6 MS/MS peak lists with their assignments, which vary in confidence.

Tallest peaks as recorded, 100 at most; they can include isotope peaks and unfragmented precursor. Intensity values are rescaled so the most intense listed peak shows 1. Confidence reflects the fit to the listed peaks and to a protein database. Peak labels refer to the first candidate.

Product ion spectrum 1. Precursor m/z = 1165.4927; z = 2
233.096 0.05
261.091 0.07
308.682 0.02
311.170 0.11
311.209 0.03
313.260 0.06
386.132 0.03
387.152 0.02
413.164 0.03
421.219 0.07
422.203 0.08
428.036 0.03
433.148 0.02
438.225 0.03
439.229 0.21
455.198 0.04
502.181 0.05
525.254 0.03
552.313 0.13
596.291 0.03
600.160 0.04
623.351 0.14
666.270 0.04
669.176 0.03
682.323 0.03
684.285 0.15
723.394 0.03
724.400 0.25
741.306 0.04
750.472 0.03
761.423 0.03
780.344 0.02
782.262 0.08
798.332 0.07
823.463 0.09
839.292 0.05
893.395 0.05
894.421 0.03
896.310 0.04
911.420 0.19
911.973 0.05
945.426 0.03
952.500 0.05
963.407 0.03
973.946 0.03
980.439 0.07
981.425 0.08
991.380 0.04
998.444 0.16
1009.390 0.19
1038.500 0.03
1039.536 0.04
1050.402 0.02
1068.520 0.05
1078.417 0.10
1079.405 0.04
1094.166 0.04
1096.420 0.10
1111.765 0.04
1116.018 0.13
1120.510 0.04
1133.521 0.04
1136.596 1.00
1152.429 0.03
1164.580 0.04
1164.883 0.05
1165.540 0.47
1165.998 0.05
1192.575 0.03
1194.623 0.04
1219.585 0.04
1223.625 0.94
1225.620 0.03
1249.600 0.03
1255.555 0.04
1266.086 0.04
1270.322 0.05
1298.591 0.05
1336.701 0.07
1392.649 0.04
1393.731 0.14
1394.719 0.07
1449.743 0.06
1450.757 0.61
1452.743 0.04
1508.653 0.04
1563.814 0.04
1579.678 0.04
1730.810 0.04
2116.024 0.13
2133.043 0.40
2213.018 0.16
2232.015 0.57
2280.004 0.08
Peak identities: 311.17 (y2), 387.15 (b4-H3PO4), 421.22 (y3-H2O), 422.20 (y3-NH3), 439.23 (y3), 502.18 (b5-H3PO4), 552.31 (y4), 600.16 (b5), 623.35 (y5), 669.18 (b6-H3PO4), 724.40 (y6), 782.26 (b7-H3PO4), 823.46 (y7), 839.29 (b8-H3PO4), 896.31 (b9-H3PO4), 952.50 (y8), 973.95 (y18++), 1009.39 (b10-H3PO4), 1039.54 (y9), 1096.42 (b11-H3PO4), 1136.60 (y10), 1223.63 (y11), 1336.70 (y12), 1393.73 (y13), 1450.76 (y14), 1563.81 (y15), 1730.81 (y16)
Putative peptide: S(ph)ESTDS(ph)LGGLSPSEVTAIQC(cam)K(+4)
Probability correct: 80%
Also possible: SES(ph)TDS(ph)LGGLSPSEVTAIQC(cam)K(+4) (prob. 15%)
Positional isomers that this scan does not fully resolve.
From protein: Germinal-center associated nuclear protein (MCM3AP, O60318) | Protein positions: 420-440 | Precursor neutral mass: 2328.971 Da

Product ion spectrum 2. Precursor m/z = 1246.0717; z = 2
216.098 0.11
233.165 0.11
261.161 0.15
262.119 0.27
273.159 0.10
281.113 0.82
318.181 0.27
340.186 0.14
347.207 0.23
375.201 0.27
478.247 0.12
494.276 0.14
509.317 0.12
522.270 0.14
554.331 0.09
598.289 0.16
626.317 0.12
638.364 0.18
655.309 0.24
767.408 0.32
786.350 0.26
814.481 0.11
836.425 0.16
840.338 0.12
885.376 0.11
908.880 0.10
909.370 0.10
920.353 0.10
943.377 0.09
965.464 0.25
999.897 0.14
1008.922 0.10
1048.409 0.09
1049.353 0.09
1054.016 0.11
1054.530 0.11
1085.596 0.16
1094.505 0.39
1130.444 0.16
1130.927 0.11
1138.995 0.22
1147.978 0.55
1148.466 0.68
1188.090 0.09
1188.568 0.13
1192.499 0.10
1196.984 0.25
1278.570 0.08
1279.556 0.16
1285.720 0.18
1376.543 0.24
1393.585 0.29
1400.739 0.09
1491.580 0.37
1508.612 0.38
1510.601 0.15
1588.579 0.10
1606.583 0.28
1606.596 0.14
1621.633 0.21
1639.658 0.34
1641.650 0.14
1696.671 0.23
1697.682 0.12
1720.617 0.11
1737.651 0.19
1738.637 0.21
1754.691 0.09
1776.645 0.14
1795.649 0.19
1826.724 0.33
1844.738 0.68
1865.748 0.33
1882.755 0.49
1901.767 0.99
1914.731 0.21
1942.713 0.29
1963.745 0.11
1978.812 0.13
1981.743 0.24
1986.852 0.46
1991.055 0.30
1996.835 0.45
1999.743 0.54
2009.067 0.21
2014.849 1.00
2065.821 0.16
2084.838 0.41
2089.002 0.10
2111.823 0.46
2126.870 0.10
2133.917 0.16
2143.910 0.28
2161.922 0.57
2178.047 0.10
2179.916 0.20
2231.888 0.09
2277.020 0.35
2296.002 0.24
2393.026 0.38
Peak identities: 216.10 (b2), 554.33 (y5-H3PO4), 626.32 (b6), 814.48 (y7-H3PO4), 1054.02 (y19-H3PO4++), 1085.60 (y10-H3PO4), 1094.51 (y19-NH3++), 1285.72 (y12-H3PO4), 1400.74 (y13-H3PO4), 2178.05 (y20-H3PO4)
Putative peptide: SQAPLES(ph)SLDSLGDVFLDS(ph)GR(+6)K(+4)
Probability correct: 40%
Also possible: SQAPLESS(ph)LDSLGDVFLDS(ph)GR(+6)K(+4) (prob. 35%); S(ph)QAPLESSLDSLGDVFLDS(ph)GR(+6)K(+4) (prob. 15%); none of these (prob. 10%)
Positional isomers that this scan does not fully resolve.
From protein: Nuclear mitotic apparatus protein 1 (NUMA1, Q14980) | Protein positions: 1782-1803 | Precursor neutral mass: 2490.129 Da

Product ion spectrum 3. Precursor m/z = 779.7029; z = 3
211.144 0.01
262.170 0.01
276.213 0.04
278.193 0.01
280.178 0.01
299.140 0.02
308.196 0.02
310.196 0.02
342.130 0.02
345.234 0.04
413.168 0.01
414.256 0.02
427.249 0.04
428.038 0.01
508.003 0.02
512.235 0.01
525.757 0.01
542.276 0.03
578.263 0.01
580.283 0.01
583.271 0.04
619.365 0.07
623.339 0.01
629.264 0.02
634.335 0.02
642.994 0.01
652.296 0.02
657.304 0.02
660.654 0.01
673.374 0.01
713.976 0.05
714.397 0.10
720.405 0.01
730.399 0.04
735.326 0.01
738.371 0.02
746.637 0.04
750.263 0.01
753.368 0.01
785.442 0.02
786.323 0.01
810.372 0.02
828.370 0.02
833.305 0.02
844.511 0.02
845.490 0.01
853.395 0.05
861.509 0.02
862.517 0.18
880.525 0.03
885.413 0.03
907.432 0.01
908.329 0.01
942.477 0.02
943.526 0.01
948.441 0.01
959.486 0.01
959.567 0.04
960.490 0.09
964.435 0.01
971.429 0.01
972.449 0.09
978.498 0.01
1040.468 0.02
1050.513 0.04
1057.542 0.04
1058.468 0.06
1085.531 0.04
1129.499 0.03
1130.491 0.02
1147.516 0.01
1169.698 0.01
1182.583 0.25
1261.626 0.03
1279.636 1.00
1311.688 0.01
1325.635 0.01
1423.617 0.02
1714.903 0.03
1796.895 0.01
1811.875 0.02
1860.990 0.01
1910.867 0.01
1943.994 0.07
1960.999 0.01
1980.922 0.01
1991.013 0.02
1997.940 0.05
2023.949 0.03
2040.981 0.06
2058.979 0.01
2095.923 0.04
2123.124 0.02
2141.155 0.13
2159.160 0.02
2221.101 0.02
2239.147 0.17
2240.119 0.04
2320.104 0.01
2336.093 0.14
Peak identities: 211.14 (internal PL), 262.17 (y2-H2O), 276.21 (b2), 280.18 (y2), 308.20 (internal PPL), 345.23 (b3-H3PO4), 427.25 (y3), 512.24 (b4-H3PO4), 542.28 (y4), 578.26 (b10++), 583.27 (b5-H3PO4), 623.34 (internal PPLSVE), 657.30 (y5), 750.26 (b6-H2O), 828.37 (b8-H3PO4), 885.41 (y7), 908.33 (b8-H2O), 960.49 (b9-H3PO4), 972.45 (y8), 1057.54 (b10-H3PO4), 1058.47 (b9), 1085.53 (y9), 1182.58 (y10), 1261.63 (y11-H2O), 1279.64 (y11), 1910.87 (b17)
Putative peptide: R(+6)LS(ph)S(ph)ASTGK(+4)PPLSVEDDFEK(+4)
Probability correct: 95%
Modified residues: a heavy SILAC label on R1, phosphorylation on S3, phosphorylation on S4, a SILAC label on K9 and a SILAC label on K20 | Elemental formula: C87[13C]6H145[2H]8N25O40P2 | Error: -0.7 ppm | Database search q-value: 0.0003 | Precursor neutral mass: 2336.087 Da | Order not fixed by the main ion series: R1-L2, S3-K9, V14-E15, E19-K20

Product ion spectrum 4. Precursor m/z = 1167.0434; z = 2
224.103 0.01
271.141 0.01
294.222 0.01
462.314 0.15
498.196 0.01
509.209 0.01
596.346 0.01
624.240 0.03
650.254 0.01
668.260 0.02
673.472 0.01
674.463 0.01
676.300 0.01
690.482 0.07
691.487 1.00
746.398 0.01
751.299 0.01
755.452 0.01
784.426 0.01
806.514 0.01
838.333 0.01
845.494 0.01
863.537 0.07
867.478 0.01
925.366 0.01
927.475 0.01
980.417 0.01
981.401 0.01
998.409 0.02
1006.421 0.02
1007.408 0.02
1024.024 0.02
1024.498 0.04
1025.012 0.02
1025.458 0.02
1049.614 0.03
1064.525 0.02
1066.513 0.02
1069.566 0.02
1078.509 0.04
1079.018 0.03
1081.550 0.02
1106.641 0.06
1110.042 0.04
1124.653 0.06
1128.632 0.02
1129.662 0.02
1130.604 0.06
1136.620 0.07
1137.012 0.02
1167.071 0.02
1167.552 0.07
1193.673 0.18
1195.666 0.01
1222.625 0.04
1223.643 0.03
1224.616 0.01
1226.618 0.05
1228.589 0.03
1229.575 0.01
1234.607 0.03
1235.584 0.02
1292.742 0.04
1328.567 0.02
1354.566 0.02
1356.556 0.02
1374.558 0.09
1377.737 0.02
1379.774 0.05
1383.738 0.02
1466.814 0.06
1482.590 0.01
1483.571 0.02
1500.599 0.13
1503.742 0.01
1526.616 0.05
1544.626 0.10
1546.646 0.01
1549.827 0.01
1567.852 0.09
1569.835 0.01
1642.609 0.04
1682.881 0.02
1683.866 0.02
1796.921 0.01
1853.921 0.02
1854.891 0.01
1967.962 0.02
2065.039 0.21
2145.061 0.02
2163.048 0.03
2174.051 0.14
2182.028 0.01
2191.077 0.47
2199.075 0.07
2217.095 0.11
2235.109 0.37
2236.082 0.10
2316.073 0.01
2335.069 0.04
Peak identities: 294.22 (y2), 462.31 (y4), 498.20 (internal PNGND), 668.26 (b7-H3PO4), 674.46 (y6-NH3), 691.49 (y6), 784.43 (y15++), 806.51 (y7), 863.54 (y8), 927.48 (y18++), 1024.02 (y20-H2O++), 1024.50 (y20-NH3++), 1049.61 (y9), 1106.64 (y10), 1193.67 (y11), 1292.74 (y12), 1379.77 (y13), 1466.81 (y14), 1544.63 (b16-H3PO4), 1549.83 (y15-H2O), 1567.85 (y15), 1642.61 (b16), 1682.88 (y16), 1796.92 (y17), 2065.04 (y20)
Putative peptide: TS(ph)PNGNDTSSVSGWGDPK(+4)PALR(+6)
Probability correct: 65%
Also possible: T(ph)SPNGNDTSSVSGWGDPK(+4)PALR(+6) (prob. 30%)
Positional isomers that this scan does not fully resolve.
From protein: Trinucleotide repeat-containing gene 6A protein (TNRC6A, Q8NDV7) | Protein positions: 770-791 | Precursor neutral mass: 2332.072 Da

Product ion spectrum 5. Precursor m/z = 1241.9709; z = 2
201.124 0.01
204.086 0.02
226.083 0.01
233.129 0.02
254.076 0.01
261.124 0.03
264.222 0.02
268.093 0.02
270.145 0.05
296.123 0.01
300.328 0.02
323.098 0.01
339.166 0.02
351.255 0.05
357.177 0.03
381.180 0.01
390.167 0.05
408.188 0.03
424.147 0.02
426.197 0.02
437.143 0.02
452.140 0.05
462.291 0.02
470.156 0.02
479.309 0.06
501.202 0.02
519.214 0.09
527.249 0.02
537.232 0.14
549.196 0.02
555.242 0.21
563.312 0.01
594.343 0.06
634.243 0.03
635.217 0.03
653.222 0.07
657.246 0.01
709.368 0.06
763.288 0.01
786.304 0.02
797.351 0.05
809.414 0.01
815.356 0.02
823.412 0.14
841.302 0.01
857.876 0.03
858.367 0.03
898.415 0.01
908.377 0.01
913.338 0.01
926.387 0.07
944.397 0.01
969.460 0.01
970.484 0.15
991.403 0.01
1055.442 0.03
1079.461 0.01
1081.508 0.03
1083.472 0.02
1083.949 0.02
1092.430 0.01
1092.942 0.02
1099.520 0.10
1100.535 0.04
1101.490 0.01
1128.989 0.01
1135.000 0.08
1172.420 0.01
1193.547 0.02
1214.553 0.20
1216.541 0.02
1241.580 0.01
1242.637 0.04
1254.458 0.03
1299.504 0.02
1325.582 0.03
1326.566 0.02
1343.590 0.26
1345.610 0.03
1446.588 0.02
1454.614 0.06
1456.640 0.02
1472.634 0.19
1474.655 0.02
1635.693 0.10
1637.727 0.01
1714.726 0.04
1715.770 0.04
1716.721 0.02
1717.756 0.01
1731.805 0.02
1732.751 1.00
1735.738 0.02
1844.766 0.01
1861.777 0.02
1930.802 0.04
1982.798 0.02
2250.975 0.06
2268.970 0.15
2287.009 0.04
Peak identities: 201.12 (b2), 233.13 (internal PY-CO), 261.12 (internal PY), 264.22 (y2), 270.15 (b3-H3PO4), 351.26 (y3), 357.18 (b4-H3PO4), 390.17 (internal EPY), 437.14 (b4-H2O), 462.29 (y4-NH3), 479.31 (y4), 594.34 (y5), 653.22 (b6-H3PO4), 709.37 (y6), 823.41 (y7), 857.88 (y14-H2O++), 858.37 (y14-NH3++), 913.34 (b8-H3PO4), 970.48 (y8), 1081.51 (y9-H2O), 1099.52 (y9), 1214.55 (y10), 1325.58 (y11-H2O), 1326.57 (y11-NH3), 1343.59 (y11), 1454.61 (y12-H2O), 1472.63 (y12), 1635.69 (y13), 1714.73 (y14-H2O), 1732.75 (y14), 1844.77 (y15-NH3), 1861.78 (y15), 1930.80 (y16-H3PO4)
Putative peptide: LSS(ph)SS(ph)EPYEEDEFNDDQSIK(+4)
Probability correct: 40%
Also possible: LSS(ph)S(ph)SEPYEEDEFNDDQSIK(+4) (prob. 30%); LSSS(ph)S(ph)EPYEEDEFNDDQSIK(+4) (prob. 20%); LS(ph)SSS(ph)EPYEEDEFNDDQSIK(+4) (prob. 5%)
Positional isomers that this scan does not fully resolve.
From protein: SWI/SNF-related matrix-associated actin-dependent regulator of chromatin subfamily A containing DEAD/H box 1 (SMARCAD1, Q9H4L7) | Protein positions: 210-229 | Precursor neutral mass: 2481.927 Da

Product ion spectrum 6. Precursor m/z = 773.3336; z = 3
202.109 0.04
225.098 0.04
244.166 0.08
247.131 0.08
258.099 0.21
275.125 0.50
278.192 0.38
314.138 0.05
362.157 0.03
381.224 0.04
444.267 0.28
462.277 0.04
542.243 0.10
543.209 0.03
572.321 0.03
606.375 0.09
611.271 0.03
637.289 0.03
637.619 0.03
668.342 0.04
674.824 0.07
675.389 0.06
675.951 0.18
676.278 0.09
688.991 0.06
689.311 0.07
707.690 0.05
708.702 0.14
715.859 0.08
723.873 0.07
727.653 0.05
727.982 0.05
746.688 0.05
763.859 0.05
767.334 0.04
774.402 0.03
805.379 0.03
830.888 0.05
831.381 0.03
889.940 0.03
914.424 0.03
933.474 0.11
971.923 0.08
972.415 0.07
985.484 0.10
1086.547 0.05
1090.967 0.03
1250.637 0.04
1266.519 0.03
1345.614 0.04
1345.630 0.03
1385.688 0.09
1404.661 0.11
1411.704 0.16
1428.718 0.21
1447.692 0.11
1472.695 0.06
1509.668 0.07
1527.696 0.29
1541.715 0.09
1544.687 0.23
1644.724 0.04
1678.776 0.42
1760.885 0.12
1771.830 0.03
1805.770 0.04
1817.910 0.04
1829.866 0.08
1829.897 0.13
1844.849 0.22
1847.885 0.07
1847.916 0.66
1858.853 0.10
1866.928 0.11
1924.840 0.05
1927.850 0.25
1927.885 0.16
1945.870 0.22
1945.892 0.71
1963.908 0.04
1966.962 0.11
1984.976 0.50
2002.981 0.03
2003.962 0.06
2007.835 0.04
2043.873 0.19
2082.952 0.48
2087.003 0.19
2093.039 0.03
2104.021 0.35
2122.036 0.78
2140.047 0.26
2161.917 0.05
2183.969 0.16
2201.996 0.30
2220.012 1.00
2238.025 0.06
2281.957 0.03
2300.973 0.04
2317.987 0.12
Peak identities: 225.10 (b4++), 247.13 (a2), 275.13 (b2), 278.19 (y2), 362.16 (b3), 444.27 (y4-H3PO4), 542.24 (y4), 611.27 (y5-H3PO4), 767.33 (parent-H2O+++), 805.38 (b15++), 971.92 (b18-H3PO4++), 1090.97 (y19++), 1472.70 (b14), 1678.78 (b16-H3PO4), 1771.83 (y16-H3PO4), 1858.85 (y17-H3PO4), 1945.89 (y18-H3PO4), 2043.87 (y18), 2082.95 (y19-H3PO4), 2317.99 (parent)
Putative peptide: HHSSSSQSGSSIQR(+6)HS(ph)PS(ph)PR(+6)
Probability correct: 75%
Also possible: none of these (prob. 25%)
Precursor neutral mass: 2316.979 Da

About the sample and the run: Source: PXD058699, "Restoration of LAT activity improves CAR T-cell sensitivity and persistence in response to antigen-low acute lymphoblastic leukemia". Sample organism: Homo sapiens. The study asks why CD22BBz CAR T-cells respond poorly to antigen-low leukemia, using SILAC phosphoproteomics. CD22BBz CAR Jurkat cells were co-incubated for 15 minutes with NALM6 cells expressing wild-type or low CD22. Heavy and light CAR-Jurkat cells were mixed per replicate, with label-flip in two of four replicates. Enzymatic digestion was performed using trypsin. Which instrument? Q Exactive HF-X. Fragments with a clear isotope pattern were recalculated as singly charged ions.